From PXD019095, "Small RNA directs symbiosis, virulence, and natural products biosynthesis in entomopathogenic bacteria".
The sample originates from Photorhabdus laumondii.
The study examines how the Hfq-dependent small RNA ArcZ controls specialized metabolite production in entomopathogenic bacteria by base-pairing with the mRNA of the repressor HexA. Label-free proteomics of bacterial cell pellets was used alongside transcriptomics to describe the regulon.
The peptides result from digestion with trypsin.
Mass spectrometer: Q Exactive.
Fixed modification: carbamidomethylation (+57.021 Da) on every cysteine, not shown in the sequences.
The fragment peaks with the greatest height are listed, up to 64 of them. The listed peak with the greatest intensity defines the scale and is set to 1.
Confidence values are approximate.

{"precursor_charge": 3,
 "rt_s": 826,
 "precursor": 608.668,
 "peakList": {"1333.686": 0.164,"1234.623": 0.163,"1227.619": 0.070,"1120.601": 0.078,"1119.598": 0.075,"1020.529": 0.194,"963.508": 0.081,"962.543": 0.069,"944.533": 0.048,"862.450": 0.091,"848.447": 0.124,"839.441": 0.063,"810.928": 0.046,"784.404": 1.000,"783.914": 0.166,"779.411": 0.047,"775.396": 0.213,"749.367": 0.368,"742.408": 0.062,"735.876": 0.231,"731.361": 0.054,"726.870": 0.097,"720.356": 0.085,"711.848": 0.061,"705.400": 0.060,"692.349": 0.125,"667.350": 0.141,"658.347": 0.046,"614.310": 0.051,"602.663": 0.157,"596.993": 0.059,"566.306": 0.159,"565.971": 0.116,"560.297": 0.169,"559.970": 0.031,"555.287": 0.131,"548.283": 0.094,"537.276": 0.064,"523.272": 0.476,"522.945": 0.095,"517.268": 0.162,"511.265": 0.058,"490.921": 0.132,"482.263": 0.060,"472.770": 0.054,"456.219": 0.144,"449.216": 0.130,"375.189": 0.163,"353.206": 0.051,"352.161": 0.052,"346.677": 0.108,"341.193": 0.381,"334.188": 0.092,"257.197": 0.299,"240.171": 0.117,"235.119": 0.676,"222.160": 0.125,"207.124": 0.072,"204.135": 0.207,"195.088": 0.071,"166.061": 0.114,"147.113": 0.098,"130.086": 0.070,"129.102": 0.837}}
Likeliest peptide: KKPHVN[+0.9840]VGTIGHVDHGK
Probability correct: 0.99
Not ruled out: none
Modified residues: deamidation on N6
Elemental formula: C80H130N26O23
Explained intensity: 88%
Bonds covered: 16 of 16
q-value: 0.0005
Protein match: Elongation factor Tu 1 (tuf1, Q7N9B1)
Residues: 9-25
Measured neutral mass: 1822.982 Da
Assigned peaks: 784.404 -> y15++, 129.102 -> b2++, 235.119 -> int PH, 523.272 -> y15+++, 341.193 -> y3, 749.367 -> y7, 257.197 -> b2, 735.876 -> y14++, 775.396 -> y15-H2O++, 204.135 -> y2, 1020.529 -> y10, 560.297 -> y11++, 1333.686 -> y13, 375.189 -> y7++, 1234.623 -> y12, 566.306 -> y16+++ iso1, 602.663 -> p-H2O+++, 456.219 -> y4, 667.350 -> y13++, 490.921 -> y14+++, 555.287 -> y5, 449.216 -> int PHVN[+0.9840], 692.349 -> y6, 848.447 -> y16++, 240.171 -> b2-NH3, 565.971 -> y16+++, 346.677 -> y6++, 147.113 -> y1, 726.870 -> y14-H2O++, 548.283 -> int PHVN[+0.9840]V, 334.188 -> int PHV, 862.450 -> y8, 963.508 -> y9, 1120.601 -> y11 iso1, 1119.598 -> y11, 207.124 -> int PH-CO, 195.088 -> int GH, 130.086 -> y1-NH3, 962.543 -> b9, 537.276 -> y5-H2O, 839.441 -> b16++, 742.408 -> b14++, 705.400 -> b6, 731.361 -> y7-H2O, 472.770 -> b9-H2O++, 352.161 -> int HVN[+0.9840], 353.206 -> b6++, 944.533 -> b9-H2O, 658.347 -> y13-H2O++, 810.928 -> b15++